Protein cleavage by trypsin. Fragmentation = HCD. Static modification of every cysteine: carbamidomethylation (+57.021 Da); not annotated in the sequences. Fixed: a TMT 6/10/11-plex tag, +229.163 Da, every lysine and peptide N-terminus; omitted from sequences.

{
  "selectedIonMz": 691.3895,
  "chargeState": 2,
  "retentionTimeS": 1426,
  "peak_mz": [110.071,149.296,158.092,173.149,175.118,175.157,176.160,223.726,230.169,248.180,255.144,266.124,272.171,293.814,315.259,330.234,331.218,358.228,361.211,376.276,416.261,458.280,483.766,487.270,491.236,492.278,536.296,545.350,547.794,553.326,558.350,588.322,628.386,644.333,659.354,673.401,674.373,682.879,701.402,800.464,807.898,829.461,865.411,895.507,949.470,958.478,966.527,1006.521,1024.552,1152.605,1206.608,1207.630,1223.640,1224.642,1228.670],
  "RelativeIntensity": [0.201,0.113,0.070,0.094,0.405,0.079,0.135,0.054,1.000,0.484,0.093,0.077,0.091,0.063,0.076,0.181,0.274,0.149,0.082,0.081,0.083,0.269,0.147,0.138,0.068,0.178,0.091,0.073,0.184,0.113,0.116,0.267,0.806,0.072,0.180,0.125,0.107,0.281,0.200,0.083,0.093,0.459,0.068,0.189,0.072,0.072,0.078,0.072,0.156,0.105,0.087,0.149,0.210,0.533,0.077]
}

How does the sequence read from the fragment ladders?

The precursor ion at m/z 691.3895 carries charge 2+, so its neutral mass is 1380.764 Da.

y fragments, read from the C-terminus, starting with one water and one proton (19.018):
y1 175.118: +156.100 = R
y3 416.261: +241.143 = a gap that could be L/I + Q
y4 553.326: +137.065 = H
y(n) 895.507: +342.181 = a gap that could be R + W
y(n) 1024.552: +129.045 = E
Step from the last y ion to MH+: 357.22 = Q with the terminal +229.16

Starting from a proton (1.007), the b series reads from the N-terminus:
b1 358.228: +357.221 = Q with the terminal +229.16
b2 487.270: +129.042 = E
b3 588.322: +101.052 = T
b4 701.402: +113.080 = L/I
b5 829.461: +128.059 = Q
b6 966.527: +137.066 = H
MH+ minus water minus the last b ion: 397.23 = residues not identified by this step

Together the steps give QETLQH[241.143]R, with each open stretch written as its mass. L stands for leucine or isoleucine, which have the same mass.

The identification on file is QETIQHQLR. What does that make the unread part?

- QL: calculated 241.143, observed 241.143
Calculated mass 1380.768 Da; observed 1380.764 Da.

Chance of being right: 0.99
Annotation:
- imm(H), 110.071
- y1-17, 158.092
- y1, 175.118
- whole tag, 230.169
- a1, 330.234
- b1, 358.228
- y3, 416.261
- b6(2+), 483.766
- b2, 487.270
- y4-17, 536.296
- b7(2+), 547.794
- y4, 553.326
- b3, 588.322
- precursor-17(2+), 682.879
- b4, 701.402
- b5, 829.461
- y7, 895.507
- b6, 966.527
- y8, 1024.552